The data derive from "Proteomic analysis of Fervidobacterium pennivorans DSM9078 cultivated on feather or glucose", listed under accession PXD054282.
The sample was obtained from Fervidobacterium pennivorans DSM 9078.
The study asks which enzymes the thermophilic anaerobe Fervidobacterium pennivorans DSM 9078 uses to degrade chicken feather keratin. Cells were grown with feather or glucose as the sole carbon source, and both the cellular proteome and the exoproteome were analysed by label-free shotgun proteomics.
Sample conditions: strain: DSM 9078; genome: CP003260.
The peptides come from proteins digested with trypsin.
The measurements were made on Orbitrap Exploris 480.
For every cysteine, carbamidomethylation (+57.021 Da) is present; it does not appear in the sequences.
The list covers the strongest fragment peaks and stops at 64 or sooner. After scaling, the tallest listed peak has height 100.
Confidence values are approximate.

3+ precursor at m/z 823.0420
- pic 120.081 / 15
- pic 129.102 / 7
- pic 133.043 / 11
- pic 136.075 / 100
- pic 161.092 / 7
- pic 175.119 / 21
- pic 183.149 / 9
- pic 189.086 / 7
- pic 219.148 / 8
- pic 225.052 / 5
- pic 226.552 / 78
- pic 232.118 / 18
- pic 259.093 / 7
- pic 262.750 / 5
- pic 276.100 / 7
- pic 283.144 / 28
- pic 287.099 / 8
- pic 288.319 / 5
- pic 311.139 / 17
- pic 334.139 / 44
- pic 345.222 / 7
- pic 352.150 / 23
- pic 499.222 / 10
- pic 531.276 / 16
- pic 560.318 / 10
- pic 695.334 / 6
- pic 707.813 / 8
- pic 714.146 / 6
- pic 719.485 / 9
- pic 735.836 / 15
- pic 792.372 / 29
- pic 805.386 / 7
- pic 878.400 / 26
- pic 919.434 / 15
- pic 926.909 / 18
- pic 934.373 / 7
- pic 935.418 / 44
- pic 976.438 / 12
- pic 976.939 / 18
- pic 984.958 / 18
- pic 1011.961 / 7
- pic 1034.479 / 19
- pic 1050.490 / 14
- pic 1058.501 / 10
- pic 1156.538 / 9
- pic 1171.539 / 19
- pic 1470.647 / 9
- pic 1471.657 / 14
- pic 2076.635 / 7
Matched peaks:
* 175.119 = y1 +R
* 345.222 = y3 +GL
* 560.318 = y5 +SQ
* 919.434 = y8 +EET
* 1034.479 = y9 +D
* 1171.539 = y10 +H
* 1470.647 = y13 +GNQ
* 735.836 = y13++
* 792.372 = y14++ +I
* 878.400 = y16++ +GD
* 935.418 = y17++ +N
* 984.958 = y18++ +V
* 1058.501 = y19++ +F
* 189.086 = b2 +ST
* 352.150 = b3 +Y
* 499.222 = b4 +F
* 926.909 = y17-NH3++
* 976.438 = y18-NH3++
* 334.139 = b3-H2O
* 161.092 = a2
* 259.093 = internal-EE
* 283.144 = internal-YF-CO
* 287.099 = internal-NGD
* 311.139 = internal-YF
* 120.081 = immonium F
* 136.075 = immonium Y
* 976.939 = y18-NH3++ iso1
* 1471.657 = y13 iso1
Best match: STYFVNGDIGNQHDEETSQGLR - 99%
Modifications: none
Backbone bonds with an ion: 13 of 21
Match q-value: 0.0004
Protein match: Uncharacterized protein (Ferpe_1720, H9UE33)
Protein positions: 163-184
Organism: Fervidobacterium pennivorans
Order not shown by the fragments: S1-T2, G7-D8, G10-Q12, E15-T17, S18-Q19, G20-L21